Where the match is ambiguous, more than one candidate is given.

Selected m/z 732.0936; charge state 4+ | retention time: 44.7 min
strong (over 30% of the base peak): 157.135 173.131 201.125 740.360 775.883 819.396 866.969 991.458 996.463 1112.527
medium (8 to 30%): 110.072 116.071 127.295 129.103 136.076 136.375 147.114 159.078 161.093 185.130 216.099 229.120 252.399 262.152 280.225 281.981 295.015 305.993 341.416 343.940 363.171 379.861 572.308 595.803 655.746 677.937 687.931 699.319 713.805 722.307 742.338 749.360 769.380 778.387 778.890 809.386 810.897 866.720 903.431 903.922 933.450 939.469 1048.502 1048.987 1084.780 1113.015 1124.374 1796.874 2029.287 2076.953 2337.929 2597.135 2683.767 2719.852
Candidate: ALDSNSLENDDLSAPGREPGHFNPESR selected as M+1
Reliability: toss-up, 50%
Also possible: ALDSN[+0.9840]SLENDDLSAPGREPGHFNPESR, long shot, 25%; ALDSNSLEN[+0.9840]DDLSAPGREPGHFNPESR, long shot, 10%
Species: Homo sapiens
Ion assignments under the best match: 262.152 [y2], 749.360 [y6], 740.360 [y13²⁺], 775.883 [y14²⁺], 819.396 [y15²⁺], 933.450 [y17²⁺], 185.130 [b2], 991.458 [b19²⁺], 2076.953 [y19-H2O], 157.135 [a2], 110.072 [immonium H]

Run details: Biological source: Homo sapiens. Digest: trypsin. Ions fragmented via HCD.